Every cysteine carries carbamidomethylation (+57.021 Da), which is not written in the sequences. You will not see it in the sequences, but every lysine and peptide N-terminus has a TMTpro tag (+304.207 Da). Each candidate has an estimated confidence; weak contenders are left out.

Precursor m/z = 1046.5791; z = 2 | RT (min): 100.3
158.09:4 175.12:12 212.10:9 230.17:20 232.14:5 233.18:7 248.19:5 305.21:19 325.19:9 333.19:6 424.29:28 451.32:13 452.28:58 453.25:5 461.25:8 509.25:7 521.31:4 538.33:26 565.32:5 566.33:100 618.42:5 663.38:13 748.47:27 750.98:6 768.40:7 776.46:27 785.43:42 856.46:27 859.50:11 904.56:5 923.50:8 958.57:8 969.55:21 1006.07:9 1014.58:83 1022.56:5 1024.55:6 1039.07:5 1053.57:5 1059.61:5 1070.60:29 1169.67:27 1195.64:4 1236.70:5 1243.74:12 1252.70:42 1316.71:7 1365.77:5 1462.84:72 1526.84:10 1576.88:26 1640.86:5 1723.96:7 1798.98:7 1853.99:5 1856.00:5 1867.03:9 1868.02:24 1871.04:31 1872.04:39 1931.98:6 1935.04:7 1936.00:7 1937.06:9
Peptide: FNPIM[+15.9949]VTLAPNIQTGR [very strong]
Modifications: oxidation on M5
Calculated monoisotopic mass: 2091.1471 Da
Precursor error: -1.7 ppm
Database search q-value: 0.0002
Organism: Homo sapiens
Precursor neutral mass: 2091.144 Da
Identified fragments:
175.12	y1
232.14	y2
333.19	y3
461.25	y4
785.43	y7
856.46	y8
969.55	y9
1070.60	y10
1169.67	y11
1316.71	y12
1526.84	y14
452.28	b1
566.33	b2
663.38	b3
776.46	b4
923.50	b5
1022.56	b6
1236.70	b8
158.09	y1-NH3
768.40	y7-NH3
1053.57	y10-NH3
1252.70	y12-CH4SO
1462.84	y14-CH4SO
1576.88	y15-CH4SO
859.50	b5-CH4SO
958.57	b6-CH4SO
1059.61	b7-CH4SO
1243.74	b9-CH4SO
424.29	a1
538.33	a2
748.47	a4
1014.58	precursor-CH4SO++
212.10	internal-NP
325.19	internal-NPI
453.25	internal-PNIQ
305.21	intact tag

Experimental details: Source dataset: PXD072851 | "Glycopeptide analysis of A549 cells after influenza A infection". Experimental condition: organism: Homo sapiens; influenza A virus; strain: A549; material: cells; fraction: F14. The protease here was trypsin. Dissociation method: HCD.